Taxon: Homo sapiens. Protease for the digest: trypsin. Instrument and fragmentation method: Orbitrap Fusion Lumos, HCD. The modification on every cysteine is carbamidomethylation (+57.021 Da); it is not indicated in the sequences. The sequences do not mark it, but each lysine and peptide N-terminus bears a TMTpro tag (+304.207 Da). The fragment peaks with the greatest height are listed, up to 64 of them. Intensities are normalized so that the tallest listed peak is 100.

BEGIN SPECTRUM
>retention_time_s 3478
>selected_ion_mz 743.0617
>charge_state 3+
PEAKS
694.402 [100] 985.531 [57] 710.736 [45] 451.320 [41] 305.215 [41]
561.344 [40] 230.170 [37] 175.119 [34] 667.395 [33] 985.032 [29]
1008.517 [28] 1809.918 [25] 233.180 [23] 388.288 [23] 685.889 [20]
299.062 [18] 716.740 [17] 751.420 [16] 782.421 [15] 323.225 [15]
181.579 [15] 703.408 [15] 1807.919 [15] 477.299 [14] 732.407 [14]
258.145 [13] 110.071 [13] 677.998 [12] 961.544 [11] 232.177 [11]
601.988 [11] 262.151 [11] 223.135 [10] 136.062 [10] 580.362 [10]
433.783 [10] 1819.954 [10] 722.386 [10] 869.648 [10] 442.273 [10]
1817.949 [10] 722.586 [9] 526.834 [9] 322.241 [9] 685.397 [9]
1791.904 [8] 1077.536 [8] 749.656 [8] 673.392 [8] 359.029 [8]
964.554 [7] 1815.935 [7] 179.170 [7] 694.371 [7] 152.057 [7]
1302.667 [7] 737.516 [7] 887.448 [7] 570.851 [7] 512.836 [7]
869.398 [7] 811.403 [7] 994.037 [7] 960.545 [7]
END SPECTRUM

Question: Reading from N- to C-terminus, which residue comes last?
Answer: The residue is lysine (K).

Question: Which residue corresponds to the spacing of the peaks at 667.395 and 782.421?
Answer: The gap is 115.026, which matches aspartate (D), residue mass 115.027.

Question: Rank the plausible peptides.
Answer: KESVS[+79.9663]PEDSEK
Certainty: almost certain, 99%

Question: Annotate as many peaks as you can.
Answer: 451.32 -> y1 | 305.22 -> whole tag | 561.34 -> b5-H3PO4^2 | 667.40 -> y3 | 1008.52 -> y6 | 782.42 -> y4 | 477.30 -> b3^2 | 580.36 -> y2 | 433.78 -> b2^2 | 526.83 -> b4^2 | 1077.54 -> y7-H3PO4 | 737.52 -> b1

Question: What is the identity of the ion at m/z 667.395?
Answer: The peak at m/z 667.395 is the ion y3, which here means the last 3 residues (SEK), charge 1+.

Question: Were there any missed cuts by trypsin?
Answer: 1 skipped, after K1.

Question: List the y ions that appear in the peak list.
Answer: y1, y2, y3, y4 and y6.

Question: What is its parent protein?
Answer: Replication factor C subunit 1 (RFC1, P35251), residues 364 to 374.